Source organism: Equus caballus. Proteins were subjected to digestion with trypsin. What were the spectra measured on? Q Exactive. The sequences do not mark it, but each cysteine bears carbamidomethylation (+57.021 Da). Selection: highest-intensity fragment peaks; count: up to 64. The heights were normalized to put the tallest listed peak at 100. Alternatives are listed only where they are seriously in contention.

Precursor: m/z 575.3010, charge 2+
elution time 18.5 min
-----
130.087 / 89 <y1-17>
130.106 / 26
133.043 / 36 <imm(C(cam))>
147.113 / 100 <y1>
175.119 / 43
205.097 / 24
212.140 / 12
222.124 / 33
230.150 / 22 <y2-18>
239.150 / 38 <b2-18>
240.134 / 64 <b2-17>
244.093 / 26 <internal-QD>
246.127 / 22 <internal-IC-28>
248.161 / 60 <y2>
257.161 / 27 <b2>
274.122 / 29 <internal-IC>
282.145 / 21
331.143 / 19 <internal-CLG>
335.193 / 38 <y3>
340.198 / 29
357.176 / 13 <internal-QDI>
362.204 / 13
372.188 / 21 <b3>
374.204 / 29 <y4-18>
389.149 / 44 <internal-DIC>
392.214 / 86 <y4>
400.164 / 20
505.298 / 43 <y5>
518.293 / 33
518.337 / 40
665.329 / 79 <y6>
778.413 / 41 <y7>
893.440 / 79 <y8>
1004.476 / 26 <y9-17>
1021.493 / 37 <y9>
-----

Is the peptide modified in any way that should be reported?
No modification to report.

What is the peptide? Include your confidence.
KQDICLGSTK (secure)

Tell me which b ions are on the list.
b2 and b3.

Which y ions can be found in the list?
y1, y2, y3, y4, y5, y6, y7, y8 and y9.